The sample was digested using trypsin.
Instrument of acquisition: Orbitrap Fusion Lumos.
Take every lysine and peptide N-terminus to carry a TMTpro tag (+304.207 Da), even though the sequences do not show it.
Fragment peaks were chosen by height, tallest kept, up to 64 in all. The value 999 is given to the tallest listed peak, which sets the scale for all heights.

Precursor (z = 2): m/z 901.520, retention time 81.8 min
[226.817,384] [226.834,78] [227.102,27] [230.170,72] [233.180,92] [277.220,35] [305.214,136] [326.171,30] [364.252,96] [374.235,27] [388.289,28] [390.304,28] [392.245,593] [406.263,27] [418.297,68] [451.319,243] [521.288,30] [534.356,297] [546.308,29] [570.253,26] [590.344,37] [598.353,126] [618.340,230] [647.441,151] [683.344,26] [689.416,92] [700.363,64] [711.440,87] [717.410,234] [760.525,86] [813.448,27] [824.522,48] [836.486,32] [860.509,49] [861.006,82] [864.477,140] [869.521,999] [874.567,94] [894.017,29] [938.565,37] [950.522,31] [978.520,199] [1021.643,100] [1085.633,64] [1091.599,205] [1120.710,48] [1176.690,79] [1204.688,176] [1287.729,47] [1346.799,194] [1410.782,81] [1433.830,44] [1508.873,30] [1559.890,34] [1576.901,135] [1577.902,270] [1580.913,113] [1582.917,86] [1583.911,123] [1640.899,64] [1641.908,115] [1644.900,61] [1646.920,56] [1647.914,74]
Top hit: SPEVFNLIM(ox)K (99%)
Calculated monoisotopic mass: 1801.0305 Da | Intensity explained: 66% | Bonds covered: 8 of 9 | Observed mass: 1801.025 Da | Residues the ladder does not order: P2-E3
Assignments: parent-CH4SO 2+ (869.52) | b1 (392.25) | y2-CH4SO (534.36) | y1 (451.32) | b4 (717.41) | b3 (618.34) | b7 (1091.60) | b6 (978.52) | y9-CH4SO (1346.80) | b8 (1204.69) | y3-CH4SO (647.44) | b5 (864.48) | tag ion (305.21) | y2 (598.35) | a1 (364.25) | y5-CH4SO (874.57) | a4 (689.42) | y3 (711.44) | y4-CH4SO (760.53) | a8 (1176.69) | y6 (1085.63) | internal-PEVFNL (700.36) | y7-CH4SO (1120.71) | y4 (824.52) | b9-CH4SO (1287.73) | a3 (590.34) | y5 (938.57) | a5 (836.49) | a6 (950.52) | internal-PEV (326.17)